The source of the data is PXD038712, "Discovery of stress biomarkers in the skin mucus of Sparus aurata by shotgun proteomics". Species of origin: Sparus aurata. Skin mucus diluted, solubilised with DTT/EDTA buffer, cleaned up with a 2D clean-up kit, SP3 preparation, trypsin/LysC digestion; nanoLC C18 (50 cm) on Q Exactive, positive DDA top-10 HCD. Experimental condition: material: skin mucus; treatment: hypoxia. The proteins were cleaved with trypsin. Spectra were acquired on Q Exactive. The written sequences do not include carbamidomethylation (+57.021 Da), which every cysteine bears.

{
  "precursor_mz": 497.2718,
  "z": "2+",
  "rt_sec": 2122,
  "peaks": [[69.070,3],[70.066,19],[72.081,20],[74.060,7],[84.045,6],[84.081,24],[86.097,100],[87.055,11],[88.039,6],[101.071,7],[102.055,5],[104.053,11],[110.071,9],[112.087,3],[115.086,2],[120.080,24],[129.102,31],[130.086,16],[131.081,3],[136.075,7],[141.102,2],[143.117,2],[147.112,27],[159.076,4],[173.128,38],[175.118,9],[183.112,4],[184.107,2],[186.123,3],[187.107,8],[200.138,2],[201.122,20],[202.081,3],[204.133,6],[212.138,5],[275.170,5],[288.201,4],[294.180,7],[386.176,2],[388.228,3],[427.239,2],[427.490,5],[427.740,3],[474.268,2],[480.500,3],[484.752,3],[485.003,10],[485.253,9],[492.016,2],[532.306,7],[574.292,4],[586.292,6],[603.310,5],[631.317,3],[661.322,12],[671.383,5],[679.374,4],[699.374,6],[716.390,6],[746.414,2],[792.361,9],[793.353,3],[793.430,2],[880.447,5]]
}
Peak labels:
imm V: 72.081
imm T: 74.060
imm K-NH3: 84.081
imm L/I: 86.097
imm N: 87.055
imm F: 120.080
y1-H2O: 129.102
y1-NH3: 130.086
GT-CO internal: 131.081
y1: 147.112
GT internal: 159.076
a2: 173.128
b2-H2O: 183.112
y2-H2O: 186.123
y2-NH3: 187.107
b2: 201.122
SN internal: 202.081
y2: 204.133
y3: 275.170
y6: 532.306
y7: 679.374
y9: 880.447
Putative peptide: ISNFGTVAGK
Conf.: secure
Alternative assignments: none
Modified residues: none | Formula: C44H72N12O14 | Matched intensity: 63% | Bonds covered: 7 of 9 | Precursor neutral mass: 992.529 Da